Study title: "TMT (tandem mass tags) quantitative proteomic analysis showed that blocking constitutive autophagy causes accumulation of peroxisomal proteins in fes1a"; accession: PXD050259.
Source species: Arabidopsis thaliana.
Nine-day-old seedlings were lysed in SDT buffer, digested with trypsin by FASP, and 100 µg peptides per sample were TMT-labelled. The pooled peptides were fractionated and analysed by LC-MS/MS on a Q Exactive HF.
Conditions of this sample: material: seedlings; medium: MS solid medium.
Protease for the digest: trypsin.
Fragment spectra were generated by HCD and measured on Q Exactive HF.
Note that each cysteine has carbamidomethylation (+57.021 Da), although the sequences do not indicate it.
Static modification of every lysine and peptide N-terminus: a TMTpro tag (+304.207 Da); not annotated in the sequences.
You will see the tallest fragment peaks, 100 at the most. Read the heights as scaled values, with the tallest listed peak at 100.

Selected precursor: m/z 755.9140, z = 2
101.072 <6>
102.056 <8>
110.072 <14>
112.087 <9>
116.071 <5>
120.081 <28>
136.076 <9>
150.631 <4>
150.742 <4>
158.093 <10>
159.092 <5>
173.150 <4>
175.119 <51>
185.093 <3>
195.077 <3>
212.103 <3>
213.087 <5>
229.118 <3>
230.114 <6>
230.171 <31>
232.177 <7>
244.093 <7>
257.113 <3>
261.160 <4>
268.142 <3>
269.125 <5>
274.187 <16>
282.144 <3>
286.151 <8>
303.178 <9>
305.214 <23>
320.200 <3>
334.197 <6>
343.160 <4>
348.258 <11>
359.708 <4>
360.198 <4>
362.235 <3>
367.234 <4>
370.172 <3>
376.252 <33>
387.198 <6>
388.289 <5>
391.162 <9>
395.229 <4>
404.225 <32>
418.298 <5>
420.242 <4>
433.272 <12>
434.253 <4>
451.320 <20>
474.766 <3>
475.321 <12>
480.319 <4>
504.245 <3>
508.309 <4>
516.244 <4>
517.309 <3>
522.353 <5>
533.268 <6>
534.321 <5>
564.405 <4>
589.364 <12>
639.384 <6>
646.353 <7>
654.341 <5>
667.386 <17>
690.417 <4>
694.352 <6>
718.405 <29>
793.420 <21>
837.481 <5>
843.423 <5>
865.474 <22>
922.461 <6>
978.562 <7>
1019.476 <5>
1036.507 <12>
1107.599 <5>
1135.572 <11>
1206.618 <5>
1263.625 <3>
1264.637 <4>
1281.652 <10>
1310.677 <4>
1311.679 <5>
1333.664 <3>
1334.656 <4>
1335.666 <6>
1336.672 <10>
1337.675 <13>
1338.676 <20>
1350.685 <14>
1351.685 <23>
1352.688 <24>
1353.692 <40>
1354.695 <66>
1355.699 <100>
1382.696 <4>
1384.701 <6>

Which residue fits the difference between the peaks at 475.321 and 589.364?
Measured gap 114.043 versus residue mass 114.043: a match to asparagine (N).

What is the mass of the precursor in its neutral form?
Take the m/z, subtract 1.00728, multiply what remains by 2, and you get 1509.813 Da.

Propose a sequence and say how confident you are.
AVNEFLETQR
Confidence: firm, 99%

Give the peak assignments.
101.072: Imm-Q
102.056: Imm-E
112.087: Imm-R-17
120.081: Imm-F
158.093: y1-17
175.119: y1
286.151: y2-17
303.178: y2
305.214: whole tag
343.160: int VNE
348.258: a1
376.252: b1
387.198: y3-17
391.162: int NEF
404.225: y3
475.321: b2
504.245: int NEFL
516.244: y4-17
533.268: y4
589.364: b3
646.353: y5
718.405: b4
793.420: y6
837.481: a5
865.474: b5
922.461: y7
978.562: b6
1019.476: y8-17
1036.507: y8
1107.599: b7
1135.572: y9